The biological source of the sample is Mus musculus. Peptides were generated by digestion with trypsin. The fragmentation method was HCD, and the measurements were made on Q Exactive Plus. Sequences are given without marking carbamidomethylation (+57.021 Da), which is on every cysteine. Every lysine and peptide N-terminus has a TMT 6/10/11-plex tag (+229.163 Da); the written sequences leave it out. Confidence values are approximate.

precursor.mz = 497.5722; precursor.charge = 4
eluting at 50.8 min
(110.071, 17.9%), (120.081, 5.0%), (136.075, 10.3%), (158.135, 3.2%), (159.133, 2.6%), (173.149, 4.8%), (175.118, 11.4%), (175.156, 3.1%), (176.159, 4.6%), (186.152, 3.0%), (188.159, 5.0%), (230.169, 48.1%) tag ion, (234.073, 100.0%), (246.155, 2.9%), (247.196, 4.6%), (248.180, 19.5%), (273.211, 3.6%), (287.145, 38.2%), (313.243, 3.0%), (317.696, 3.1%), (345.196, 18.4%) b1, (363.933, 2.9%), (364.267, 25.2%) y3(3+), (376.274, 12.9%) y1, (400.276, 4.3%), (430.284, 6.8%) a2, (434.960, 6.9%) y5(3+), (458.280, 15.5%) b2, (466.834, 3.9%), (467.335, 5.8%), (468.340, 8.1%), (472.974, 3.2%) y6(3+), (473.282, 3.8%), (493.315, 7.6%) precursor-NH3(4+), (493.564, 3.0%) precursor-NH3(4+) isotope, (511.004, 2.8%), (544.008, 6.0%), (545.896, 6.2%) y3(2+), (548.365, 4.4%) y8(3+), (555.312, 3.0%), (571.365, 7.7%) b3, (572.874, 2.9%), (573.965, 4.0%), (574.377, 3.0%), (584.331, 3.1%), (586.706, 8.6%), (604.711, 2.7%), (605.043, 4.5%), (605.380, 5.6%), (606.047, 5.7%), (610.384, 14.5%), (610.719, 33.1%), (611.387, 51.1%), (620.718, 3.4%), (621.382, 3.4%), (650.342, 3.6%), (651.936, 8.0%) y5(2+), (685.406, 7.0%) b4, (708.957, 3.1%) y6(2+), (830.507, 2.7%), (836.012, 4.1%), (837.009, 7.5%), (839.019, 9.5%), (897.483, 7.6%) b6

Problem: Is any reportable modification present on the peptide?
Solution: Negative.

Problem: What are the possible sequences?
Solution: DIINPDKKK
Assignment confidence: 99%
Lower-ranked matches: none close

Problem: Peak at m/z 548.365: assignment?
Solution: The ion y8(3+) gives the peak at m/z 548.365; it corresponds to the last 8 residues (IINPDKKK), charge 3+.

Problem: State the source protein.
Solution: DNA methyltransferase 1-associated protein 1 (Dmap1, Q9JI44), residues 29 to 37.

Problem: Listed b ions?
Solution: b1, b2, b3, b4 and b6.